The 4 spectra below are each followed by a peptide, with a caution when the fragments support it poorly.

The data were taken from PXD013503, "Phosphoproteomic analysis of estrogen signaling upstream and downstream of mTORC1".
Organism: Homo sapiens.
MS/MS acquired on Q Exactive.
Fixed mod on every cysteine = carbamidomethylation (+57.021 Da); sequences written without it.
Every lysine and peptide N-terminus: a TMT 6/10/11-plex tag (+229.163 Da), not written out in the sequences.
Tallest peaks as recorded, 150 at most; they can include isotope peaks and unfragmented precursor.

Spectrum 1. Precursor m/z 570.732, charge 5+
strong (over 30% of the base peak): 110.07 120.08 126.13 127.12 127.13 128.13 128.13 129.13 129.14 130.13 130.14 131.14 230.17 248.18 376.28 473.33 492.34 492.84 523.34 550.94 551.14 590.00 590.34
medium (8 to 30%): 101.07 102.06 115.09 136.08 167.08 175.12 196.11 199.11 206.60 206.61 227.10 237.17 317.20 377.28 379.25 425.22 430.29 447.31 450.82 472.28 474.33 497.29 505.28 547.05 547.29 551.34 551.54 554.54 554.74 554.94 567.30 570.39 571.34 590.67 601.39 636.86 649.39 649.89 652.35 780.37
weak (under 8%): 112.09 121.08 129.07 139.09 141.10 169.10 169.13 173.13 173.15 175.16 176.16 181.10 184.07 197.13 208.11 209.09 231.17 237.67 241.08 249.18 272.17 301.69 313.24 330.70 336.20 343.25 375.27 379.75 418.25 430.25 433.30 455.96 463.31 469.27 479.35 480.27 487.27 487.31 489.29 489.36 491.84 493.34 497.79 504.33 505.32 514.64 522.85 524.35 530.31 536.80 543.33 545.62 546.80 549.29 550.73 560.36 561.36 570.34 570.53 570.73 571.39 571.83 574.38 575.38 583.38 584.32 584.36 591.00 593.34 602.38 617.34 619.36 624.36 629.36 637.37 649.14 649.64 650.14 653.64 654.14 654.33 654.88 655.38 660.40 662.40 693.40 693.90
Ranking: unknown

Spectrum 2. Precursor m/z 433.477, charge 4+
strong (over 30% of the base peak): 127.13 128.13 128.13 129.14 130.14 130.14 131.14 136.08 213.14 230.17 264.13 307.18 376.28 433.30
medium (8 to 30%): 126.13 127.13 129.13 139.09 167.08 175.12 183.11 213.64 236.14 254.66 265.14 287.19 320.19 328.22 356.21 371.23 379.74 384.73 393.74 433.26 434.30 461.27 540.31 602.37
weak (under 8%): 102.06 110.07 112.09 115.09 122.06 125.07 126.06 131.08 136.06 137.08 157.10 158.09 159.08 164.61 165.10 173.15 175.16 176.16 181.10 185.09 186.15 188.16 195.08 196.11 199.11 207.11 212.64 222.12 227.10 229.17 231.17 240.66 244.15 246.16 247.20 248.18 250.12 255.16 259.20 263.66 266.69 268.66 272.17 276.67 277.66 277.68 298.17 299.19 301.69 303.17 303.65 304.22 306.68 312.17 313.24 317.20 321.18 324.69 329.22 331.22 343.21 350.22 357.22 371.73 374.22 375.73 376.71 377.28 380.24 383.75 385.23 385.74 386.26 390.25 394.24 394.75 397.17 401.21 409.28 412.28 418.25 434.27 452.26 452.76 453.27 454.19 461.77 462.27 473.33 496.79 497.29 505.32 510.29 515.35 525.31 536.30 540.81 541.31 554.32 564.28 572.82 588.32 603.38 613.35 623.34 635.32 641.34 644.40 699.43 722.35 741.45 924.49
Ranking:
- GS[Phospho]PTSAYPERK	95%
Calculated mass: 1729.8806 Da
Intensity explained: 45%
Labelled peaks: 102.06 is E immonium; 112.09 is R-NH3 immonium; 126.13 is reporter ion; 127.13 is reporter ion; 127.13 is reporter ion; 128.13 is reporter ion; 128.13 is reporter ion; 129.13 is reporter ion; 129.14 is reporter ion; 130.14 is reporter ion; 130.14 is reporter ion; 131.14 is reporter ion; 136.08 is Y immonium; 137.08 is Y immonium M+1; 230.17 is cleaved tag; 231.17 is cleaved tag M+1; 259.20 is a1; 266.69 is y2 2+; 287.19 is b1; 320.19 is y9 4+; 356.21 is b2-H3PO4; 357.22 is b2-H3PO4 M+1; 371.23 is y4-NH3 2+; 371.73 is y4-NH3 2+ M+1; 376.28 is y1; 377.28 is y1 M+1; 379.74 is y4 2+; 380.24 is y4 2+ M+1; 452.26 is y5-H2O 2+; 452.76 is y5-H2O 2+ M+1; 453.27 is b3-H3PO4; 454.19 is b2; 461.27 is y5 2+; 461.77 is y5 2+ M+1; 462.27 is y5 2+ M+2; 496.79 is y6 2+; 497.29 is y6 2+ M+1; 515.35 is y2-NH3; 540.31 is y7 2+; 540.81 is y7 2+ M+1; 541.31 is y7 2+ M+2; 554.32 is b4-H3PO4; 641.34 is b5-H3PO4; 644.40 is y3-NH3; 741.45 is y4-NH3

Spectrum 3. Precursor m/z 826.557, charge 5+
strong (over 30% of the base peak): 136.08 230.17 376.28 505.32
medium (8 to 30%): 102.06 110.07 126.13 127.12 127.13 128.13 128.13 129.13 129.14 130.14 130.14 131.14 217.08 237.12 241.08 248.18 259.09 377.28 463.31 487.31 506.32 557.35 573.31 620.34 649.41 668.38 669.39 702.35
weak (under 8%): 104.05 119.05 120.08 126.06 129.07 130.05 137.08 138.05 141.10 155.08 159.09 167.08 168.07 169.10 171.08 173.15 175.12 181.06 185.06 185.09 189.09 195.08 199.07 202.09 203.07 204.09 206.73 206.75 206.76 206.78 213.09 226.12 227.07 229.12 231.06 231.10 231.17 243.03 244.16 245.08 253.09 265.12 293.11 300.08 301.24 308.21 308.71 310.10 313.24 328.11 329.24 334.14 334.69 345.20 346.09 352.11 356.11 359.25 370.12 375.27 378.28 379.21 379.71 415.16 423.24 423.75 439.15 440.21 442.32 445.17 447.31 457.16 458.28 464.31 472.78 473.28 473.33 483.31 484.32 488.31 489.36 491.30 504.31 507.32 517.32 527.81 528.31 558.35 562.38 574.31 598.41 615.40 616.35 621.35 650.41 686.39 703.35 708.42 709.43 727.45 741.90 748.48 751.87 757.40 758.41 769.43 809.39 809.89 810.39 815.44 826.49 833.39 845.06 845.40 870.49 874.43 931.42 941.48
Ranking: unidentified

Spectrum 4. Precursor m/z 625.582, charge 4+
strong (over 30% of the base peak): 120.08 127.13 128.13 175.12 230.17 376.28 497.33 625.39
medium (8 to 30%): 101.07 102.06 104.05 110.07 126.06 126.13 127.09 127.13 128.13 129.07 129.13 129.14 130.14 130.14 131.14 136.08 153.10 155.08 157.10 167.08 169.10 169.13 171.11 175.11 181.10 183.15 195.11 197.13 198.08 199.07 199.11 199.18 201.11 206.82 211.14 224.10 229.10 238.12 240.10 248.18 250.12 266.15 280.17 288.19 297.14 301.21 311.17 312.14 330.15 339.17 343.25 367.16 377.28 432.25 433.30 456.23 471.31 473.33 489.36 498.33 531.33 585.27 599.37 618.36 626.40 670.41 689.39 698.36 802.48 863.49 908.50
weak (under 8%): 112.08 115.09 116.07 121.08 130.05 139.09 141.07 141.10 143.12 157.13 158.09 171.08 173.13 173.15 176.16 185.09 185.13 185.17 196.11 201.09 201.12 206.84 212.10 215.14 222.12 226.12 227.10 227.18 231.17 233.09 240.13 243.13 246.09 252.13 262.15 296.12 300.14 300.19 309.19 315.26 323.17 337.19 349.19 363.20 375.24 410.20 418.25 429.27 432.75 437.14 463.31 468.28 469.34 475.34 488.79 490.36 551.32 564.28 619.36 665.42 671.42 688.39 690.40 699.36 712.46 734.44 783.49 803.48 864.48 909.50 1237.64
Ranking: no reliable match